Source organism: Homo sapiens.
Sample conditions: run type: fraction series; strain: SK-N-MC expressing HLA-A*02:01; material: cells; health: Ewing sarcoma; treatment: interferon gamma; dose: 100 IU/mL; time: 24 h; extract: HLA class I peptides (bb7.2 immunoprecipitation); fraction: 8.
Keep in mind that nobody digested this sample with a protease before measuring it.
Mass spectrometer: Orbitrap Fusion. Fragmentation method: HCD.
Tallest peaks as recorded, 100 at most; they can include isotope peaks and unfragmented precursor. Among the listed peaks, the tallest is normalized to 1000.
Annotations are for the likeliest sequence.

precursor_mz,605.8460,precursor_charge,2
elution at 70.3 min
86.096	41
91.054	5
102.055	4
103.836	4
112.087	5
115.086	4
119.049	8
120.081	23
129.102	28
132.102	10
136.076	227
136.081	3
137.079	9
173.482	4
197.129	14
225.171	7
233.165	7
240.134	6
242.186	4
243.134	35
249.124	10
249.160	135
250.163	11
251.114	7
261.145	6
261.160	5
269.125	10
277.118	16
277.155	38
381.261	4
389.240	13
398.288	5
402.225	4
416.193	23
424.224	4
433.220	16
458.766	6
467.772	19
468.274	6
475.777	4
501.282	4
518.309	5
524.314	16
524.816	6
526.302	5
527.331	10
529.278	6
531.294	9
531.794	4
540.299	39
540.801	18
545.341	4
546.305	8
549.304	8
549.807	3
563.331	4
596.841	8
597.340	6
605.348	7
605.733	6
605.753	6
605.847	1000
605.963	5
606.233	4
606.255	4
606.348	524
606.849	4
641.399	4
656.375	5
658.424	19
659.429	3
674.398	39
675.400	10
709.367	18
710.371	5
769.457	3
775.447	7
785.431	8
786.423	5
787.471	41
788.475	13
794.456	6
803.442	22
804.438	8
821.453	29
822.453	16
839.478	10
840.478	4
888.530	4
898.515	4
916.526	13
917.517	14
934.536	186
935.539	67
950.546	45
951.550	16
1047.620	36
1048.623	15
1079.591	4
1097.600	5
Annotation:
- parent 2+, 605.85
- imm Y, 136.08
- y7, 934.54
- a2, 249.16
- y7 isotope, 935.54
- b7, 950.55
- imm L/I, 86.10
- y6, 787.47
- b8 2+, 540.30
- b2, 277.16
- y8, 1047.62
- y2-H2O, 243.13
- imm F, 120.08
- y7 2+, 467.77
- y5, 658.42
- b8 2+ isotope, 540.80
- b5, 709.37
- b7 isotope, 951.55
- int FE, 277.12
- int FER, 433.22
- y8 2+, 524.31
- y8 isotope, 1048.62
- y7-NH3, 917.52
- y6 isotope, 788.48
- y7-H2O, 916.53
- y3, 389.24
- a2 isotope, 250.16
- y1, 132.10
- int ERIK, 527.33
- int FE-CO, 249.12
- imm Y isotope, 137.08
- b8-H2O 2+, 531.29
- parent-H2O 2+, 596.84
- int LFER, 546.31
- int LF-CO, 233.17
- y8 2+ isotope, 524.82
- y7 2+ isotope, 468.27
- y7-H2O 2+, 458.77
- parent-H2O 2+ isotope, 597.34
- y2, 261.15
- int RIK, 398.29
- b5 isotope, 710.37
- int LF, 261.16
- imm R-NH3, 112.09
- b7 2+, 475.78
- y5-NH3, 641.40
- b3, 424.22
- imm E, 102.06
- b8-H2O 2+ isotope, 531.79
- int IK, 242.19
- b8, 1079.59
- y6-H2O, 769.46
- y5 isotope, 659.43
ID: YLFERIKEL
ID confidence: 0.99
Chemical formula: C58H91N13O15; Theoretical neutral mass: 1209.6758 Da; Precursor mass error: +1.4 ppm; Share of listed intensity explained: 72%; Protein: Transmembrane protein 209 (TMEM209, Q96SK2); Protein positions: 409-417; Species: Homo sapiens